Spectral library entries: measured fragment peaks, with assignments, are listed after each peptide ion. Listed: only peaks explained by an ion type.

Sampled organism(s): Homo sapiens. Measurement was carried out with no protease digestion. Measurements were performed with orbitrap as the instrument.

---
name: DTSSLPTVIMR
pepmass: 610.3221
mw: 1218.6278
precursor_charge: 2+
peak_mz: [86.097, 175.120, 189.087, 199.072, 217.082, 286.104, 298.174, 306.159, 373.135, 391.149, 419.247, 486.218, 518.313, 619.360, 698.402, 699.390, 716.413, 829.499, 916.534, 1003.558]
abundance: [5, 4, 8, 5, 11, 6, 2, 1, 10, 2, 2, 3, 1, 3, 2, 2, 100, 9, 11, 15]
ion: ["imm. L/I", "y1", "a2", "b2-H2O", "b2", "b3-H2O", "internal-SLP", "y2", "b4-H2O", "b4", "y3", "b5-H2O", "y4", "y5", "y6-H2O", "y6-NH3", "y6", "y7", "y8", "y9"]
Assignment confidence: 99%

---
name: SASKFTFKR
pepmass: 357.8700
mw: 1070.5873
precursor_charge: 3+
peak_mz: [84.081, 120.081, 131.082, 159.077, 175.119, 216.134, 303.215, 349.702, 351.865, 363.203, 450.284, 551.332, 680.384, 698.399, 826.491, 895.520, 913.526, 966.553, 984.564]
abundance: [26, 14, 87, 23, 23, 21, 11, 7, 7, 5, 17, 40, 7, 100, 30, 6, 59, 7, 20]
ion: ["imm. K-NH3", "imm. F", "a2", "b2", "y1", "internal-SK", "y2", "y5++", "prec-H2O+++", "internal-SKF", "y3", "y4", "y5-H2O", "y5", "y6", "y7-H2O", "y7", "y8-H2O", "y8"]
Assignment confidence: 99%

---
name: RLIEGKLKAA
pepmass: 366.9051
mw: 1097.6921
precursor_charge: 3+
peak_mz: [84.045, 84.082, 86.097, 90.056, 102.055, 161.092, 186.124, 242.186, 270.193, 289.188, 294.198, 355.281, 360.903, 383.278, 402.273, 469.810, 484.325, 512.320, 569.343, 587.390, 697.437, 782.521, 792.509, 810.520, 991.644, 1009.662, 1098.702]
abundance: [20, 35, 70, 24, 39, 14, 16, 29, 46, 13, 38, 22, 9, 57, 21, 14, 21, 54, 18, 13, 16, 7, 17, 20, 20, 33, 100]
ion: ["imm. E-H2O", "imm. K-NH3", "imm. L/I", "y1", "imm. E", "y2", "internal-GK", "internal-KL", "b2", "y3", "y6++", "a3", "prec-H2O+++", "b3", "y4", "b8++", "a4", "b4", "b5", "y6", "b6", "a7", "b7-H2O", "b7", "b9-H2O", "b9", "prec"]
Assignment confidence: 99%